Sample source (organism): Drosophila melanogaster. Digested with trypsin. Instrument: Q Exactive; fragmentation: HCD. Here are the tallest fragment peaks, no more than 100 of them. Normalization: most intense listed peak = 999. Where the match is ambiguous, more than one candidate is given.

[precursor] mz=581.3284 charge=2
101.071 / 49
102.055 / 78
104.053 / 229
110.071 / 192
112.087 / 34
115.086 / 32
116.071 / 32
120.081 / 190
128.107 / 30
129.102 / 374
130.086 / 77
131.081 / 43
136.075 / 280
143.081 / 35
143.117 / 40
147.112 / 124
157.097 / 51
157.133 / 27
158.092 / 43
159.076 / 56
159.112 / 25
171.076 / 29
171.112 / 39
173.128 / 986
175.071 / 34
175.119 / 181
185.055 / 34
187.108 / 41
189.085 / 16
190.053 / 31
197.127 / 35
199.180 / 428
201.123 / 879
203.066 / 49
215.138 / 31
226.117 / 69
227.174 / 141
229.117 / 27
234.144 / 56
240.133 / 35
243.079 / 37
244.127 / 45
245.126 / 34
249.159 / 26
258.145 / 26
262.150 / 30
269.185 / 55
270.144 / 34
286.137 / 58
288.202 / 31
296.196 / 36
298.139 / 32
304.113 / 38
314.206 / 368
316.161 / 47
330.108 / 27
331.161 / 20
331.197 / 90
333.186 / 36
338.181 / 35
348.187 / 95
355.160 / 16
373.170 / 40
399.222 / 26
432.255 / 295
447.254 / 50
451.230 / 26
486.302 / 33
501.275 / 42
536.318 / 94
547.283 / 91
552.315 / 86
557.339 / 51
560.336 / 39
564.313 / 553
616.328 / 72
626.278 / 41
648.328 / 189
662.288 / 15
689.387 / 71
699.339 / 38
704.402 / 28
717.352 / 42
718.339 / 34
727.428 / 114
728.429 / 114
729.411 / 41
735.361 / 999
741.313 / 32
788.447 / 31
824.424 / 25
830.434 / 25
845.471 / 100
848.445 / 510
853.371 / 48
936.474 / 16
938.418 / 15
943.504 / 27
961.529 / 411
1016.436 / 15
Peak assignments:
ion	m/z
y1	175.119
y2	262.150
y3	333.186
y4	432.255
y5	547.283
y6	648.328
y7	735.361
y8	848.445
y9	961.529
b2	201.123
b3	314.206
y1-NH3	158.092
y2-NH3	245.126
y3-NH3	316.161
y7-H2O	717.352
y7-NH3	718.339
y8-H2O	830.434
b3-H2O	296.196
a2	173.128
internal AS-CO	131.081
internal VA-CO	143.117
internal AS	159.076
internal ST-H2O	171.076
internal VA	171.112
internal ST	189.085
internal IL-CO	199.180
internal IL	227.174
internal VAS-H2O	240.133
internal VAS	258.145
internal DVA	286.137
internal STD	304.113
internal DVAS	373.170
imm. R-NH3	112.087
Candidates:
#1 SILISTDVASR - 99%
Cleavages seen: 9 of 10 | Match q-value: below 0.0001 | Protein: ATP-dependent RNA helicase DDX47 (pths, Q9VIF6) | Residues: 352-362 | Protein's organism: Drosophila melanogaster | Observed mass: 1160.642 Da | Order taken from the database: S1-I2